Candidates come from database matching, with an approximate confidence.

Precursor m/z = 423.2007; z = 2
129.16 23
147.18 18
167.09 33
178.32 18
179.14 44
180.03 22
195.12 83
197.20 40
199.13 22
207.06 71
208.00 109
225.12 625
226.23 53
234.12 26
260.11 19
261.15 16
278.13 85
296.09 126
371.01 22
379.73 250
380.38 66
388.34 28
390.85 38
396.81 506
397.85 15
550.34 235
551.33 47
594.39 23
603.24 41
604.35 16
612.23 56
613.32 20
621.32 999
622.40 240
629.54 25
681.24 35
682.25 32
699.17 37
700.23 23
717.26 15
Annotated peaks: 621.32 (y6), 225.12 (b2), 379.73 (y7++), 622.40 (y6 iso1), 550.34 (y5), 296.09 (b3), 278.13 (b3-H2O), 207.06 (b2-H2O), 612.23 (b6), 551.33 (y5 iso1), 603.24 (y6-H2O), 197.20 (a2), 699.17 (b7), 681.24 (b7-H2O), 234.12 (y2), 129.16 (y1-H2O), 613.32 (b6 iso1), 147.18 (y1)
Proposed peptide: SHAMNASK - 0.99
Modified residues: none
Calculated mass: 844.3861 Da
Error: +0.8 ppm
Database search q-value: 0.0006
Protein's organism: Bacillus subtilis
Residues whose order the peaks leave open: M4-A6

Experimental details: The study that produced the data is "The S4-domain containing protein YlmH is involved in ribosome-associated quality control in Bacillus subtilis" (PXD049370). Organism of origin: Bacillus subtilis subsp. subtilis str. 168. The sample: strain: 168; material: cells; medium: LB; extract: anti-FLAG affinity pull-down, in-gel tryptic digest. Protease used: trypsin. Which instrument? Q Exactive Plus. Fragment m/z values are accurate only to about 0.5.